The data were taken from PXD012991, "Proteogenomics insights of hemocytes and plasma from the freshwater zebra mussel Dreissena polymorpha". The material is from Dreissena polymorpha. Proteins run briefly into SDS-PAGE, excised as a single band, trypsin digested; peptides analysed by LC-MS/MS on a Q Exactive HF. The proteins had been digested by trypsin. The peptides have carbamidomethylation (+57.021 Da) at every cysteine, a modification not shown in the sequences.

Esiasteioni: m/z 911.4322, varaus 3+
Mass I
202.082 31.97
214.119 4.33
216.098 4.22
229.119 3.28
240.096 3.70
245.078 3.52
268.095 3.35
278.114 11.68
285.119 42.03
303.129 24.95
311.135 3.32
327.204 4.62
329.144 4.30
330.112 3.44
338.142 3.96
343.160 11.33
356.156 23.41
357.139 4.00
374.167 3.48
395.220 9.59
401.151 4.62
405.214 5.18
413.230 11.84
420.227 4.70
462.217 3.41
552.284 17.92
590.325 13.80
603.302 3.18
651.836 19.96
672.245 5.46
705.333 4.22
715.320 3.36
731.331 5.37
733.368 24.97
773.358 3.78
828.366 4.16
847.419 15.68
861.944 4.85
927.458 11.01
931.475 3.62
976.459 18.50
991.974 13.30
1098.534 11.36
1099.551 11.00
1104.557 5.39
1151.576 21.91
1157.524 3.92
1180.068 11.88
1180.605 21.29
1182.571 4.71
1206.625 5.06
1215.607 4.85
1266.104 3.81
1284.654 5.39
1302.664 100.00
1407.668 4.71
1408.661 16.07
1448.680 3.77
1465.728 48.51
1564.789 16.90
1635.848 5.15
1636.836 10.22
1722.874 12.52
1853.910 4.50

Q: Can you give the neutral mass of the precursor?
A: 2731.275 Da, where the mass equals 3 times (m/z − 1.00728).

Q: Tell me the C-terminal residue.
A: R (arginine).

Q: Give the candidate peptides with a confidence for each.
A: SNTAYNVEMSAVYPTKEQESTVQR (99%)

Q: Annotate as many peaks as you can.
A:
y11+ 1302.66
y12+ 1465.73
b3-H2O+ 285.12
b2+ 202.08
y12++ 733.37
b3+ 303.13
b4-H2O+ 356.16
y11++ 651.84
y8+ 976.46
y13+ 1564.79
y7+ 847.42
y5+ 590.33
y17++ 991.97
y15+ 1722.87
y20++ 1180.07
YN internal 278.11
y19++ 1098.53
NVE internal 343.16
y16++ 927.46
y11-H2O+ 1284.65
y9+ 1104.56
y14+ 1635.85
y15++ 861.94
y21++ 1215.61
PTK internal 327.20
y16+ 1853.91
NV internal 214.12
NT internal 216.10
b4-NH3+ 357.14
b21-NH3++ 1157.52
y22++ 1266.10
y12-NH3+ 1448.68
b4+ 374.17
VE internal 229.12
y10++ 603.30

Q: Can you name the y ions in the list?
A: y5, y7, y8, y9, y10, y11, y12, y13, y14, y15, y16, y17, y19, y20, y21 and y22.

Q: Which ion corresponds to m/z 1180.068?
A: The ion at m/z 1180.068 is y20++, corresponding to the last 20 residues (YNVEMSAVYPTKEQESTVQR), charge 2+.

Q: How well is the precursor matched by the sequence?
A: Calc. m/z 911.4326, error -0.4 ppm.